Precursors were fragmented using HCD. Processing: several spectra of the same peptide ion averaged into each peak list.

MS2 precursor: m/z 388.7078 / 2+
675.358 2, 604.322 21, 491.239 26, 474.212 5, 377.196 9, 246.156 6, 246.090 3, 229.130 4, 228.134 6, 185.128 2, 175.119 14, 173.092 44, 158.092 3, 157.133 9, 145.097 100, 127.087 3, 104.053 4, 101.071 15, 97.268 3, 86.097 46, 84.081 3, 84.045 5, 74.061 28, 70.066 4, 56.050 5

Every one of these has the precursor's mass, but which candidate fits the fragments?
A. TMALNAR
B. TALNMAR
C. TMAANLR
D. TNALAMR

It is B, TALNMAR.

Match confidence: 99%
Peak labels: y1 = 175.119; y2 = 246.156; y3 = 377.196; y4 = 491.239; y5 = 604.322; y6 = 675.358; b2 = 173.092; y1-NH3 = 158.092; y2-NH3 = 229.130; y4-NH3 = 474.212; a1 = 74.061; a2 = 145.097; int. AL-CO = 157.133; int. AL = 185.128; int. LN = 228.134; int. NM = 246.090; immonium L/I = 86.097; immonium M = 104.053